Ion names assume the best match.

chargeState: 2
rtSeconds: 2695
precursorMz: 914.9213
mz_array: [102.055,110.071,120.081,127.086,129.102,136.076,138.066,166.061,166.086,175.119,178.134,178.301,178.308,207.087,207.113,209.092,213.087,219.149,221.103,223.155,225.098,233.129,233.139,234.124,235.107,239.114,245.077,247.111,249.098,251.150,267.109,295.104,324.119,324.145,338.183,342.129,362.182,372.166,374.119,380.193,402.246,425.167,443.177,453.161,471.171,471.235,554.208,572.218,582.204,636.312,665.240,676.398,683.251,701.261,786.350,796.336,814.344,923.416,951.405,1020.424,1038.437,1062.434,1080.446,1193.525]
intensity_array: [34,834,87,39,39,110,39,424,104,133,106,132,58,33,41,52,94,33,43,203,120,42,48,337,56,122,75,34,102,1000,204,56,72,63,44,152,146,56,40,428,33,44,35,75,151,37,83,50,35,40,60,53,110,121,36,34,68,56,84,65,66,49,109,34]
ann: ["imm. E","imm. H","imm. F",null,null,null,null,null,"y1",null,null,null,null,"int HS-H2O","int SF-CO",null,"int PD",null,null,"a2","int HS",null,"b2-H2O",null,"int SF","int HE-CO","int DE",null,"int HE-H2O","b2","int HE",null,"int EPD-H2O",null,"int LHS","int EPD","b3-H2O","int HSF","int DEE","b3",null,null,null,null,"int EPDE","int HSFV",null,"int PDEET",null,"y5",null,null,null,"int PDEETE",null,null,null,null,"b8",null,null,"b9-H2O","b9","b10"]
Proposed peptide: IHEPDEETELHSFVF (prob. 0.75); anything else (prob. 0.25)
Measured neutral mass: 1827.828 Da

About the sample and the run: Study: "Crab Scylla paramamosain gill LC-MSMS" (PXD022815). Organism of origin: Scylla paramamosain. The proteins underwent trypsin digestion. Recorded with HCD fragmentation (instrument: Orbitrap Fusion Lumos).